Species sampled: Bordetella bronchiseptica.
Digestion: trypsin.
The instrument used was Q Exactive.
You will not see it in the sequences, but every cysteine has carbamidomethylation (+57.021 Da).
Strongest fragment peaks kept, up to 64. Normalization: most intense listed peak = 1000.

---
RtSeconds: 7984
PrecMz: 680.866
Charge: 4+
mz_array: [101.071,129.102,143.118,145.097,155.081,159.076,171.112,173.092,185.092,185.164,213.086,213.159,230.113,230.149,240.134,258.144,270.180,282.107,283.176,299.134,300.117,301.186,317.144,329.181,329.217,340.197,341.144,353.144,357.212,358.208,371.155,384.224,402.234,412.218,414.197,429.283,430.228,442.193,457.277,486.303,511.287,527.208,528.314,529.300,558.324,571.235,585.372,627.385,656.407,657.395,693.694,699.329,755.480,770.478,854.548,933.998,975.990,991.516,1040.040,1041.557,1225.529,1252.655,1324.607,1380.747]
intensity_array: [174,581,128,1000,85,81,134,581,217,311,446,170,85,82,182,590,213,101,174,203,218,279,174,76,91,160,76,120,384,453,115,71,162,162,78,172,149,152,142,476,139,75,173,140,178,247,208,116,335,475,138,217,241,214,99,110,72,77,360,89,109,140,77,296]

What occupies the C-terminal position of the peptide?
K, that is, lysine.

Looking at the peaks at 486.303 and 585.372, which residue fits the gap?
The spacing of 99.069 matches valine (V), whose residue mass is 99.068.

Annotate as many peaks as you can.
Imm-Q = 101.071, y1-H2O = 129.102, a2 = 145.097, b2-H2O = 155.081, b2 = 173.092, int(SAA) = 230.113, int(SGI-H2O) = 240.134, int(SGI) = 258.144, int(GIV) = 270.180, int(PDS-H2O) = 282.107, int(PGK) = 283.176, b4-H2O = 299.134, int(PDS) = 300.117, b4 = 317.144, int(AEK) = 329.181, int(GPGK) = 340.197, int(PDQ) = 341.144, int(SGIV) = 357.212, int(PDSA) = 371.155, a5 = 402.234, b5-H2O = 412.218, int(QGEV) = 414.197, y4 = 429.283, b5 = 430.228, int(PDSAA) = 442.193, y5 = 486.303, b6-H2O = 511.287, int(PDQGE) = 527.208, b6 = 529.300, int(PDSAAE) = 571.235, y6 = 585.372, y7 = 656.407, y21³⁺ = 693.694, y8 = 755.480, y9 = 854.548, y19²⁺ = 933.998, y20²⁺ = 991.516, y21²⁺ = 1040.040, y14 = 1380.747

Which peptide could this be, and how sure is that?
TASGIVIPDSAAEKPDQGEVVAVGPGKK
P(correct): 98%

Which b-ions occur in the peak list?
b2, b4, b5 and b6.